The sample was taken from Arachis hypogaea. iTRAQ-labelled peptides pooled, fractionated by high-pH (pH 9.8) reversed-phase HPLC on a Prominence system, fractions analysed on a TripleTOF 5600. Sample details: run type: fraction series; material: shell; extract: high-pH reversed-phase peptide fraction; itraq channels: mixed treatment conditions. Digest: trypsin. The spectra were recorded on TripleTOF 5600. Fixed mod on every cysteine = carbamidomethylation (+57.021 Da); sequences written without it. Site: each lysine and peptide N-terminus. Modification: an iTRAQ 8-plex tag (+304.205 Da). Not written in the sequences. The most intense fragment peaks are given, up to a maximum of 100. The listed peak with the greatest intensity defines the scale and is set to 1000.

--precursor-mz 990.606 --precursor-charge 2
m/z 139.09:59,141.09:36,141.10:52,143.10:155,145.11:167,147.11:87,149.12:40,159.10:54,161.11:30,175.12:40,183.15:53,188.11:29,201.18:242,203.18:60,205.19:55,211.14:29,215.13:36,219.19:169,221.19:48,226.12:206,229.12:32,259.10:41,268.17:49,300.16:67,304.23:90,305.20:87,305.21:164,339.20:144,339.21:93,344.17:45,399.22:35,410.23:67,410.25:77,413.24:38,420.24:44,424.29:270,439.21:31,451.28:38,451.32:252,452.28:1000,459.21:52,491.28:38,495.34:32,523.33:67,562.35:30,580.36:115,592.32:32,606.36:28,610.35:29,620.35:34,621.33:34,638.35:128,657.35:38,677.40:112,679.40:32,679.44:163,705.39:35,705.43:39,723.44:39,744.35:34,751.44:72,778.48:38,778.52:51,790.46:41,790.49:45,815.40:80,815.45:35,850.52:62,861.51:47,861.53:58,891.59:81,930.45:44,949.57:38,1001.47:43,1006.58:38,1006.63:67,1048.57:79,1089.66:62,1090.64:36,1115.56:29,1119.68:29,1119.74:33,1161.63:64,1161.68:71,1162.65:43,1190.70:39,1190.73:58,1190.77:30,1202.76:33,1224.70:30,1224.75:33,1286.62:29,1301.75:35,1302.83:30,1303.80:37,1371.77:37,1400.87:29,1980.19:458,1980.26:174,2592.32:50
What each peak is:
y1 451.32
y2 580.36
y3 679.44
y5 891.59
y6 1006.63
y7 1119.68
y8 1190.73
y9 1303.80
b1 452.28
b3 677.40
b4 790.49
b5 861.51
b10 1400.87
y2-18 562.35
a1 424.29
internal PQIAL 523.33
internal PQIALD 638.35
intact tag 305.21
Peptide: FPQIALDLVVEK
How sure: secure
Lower-ranked matches: none
Mods: only the fixed ones
Calculated mass: 1979.1917 Da
Share of listed intensity explained: 34%
Cleavages seen: 9 of 11
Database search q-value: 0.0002
Neutral mass: 1979.197 Da
Order taken from the database: P2-Q3, L8-V9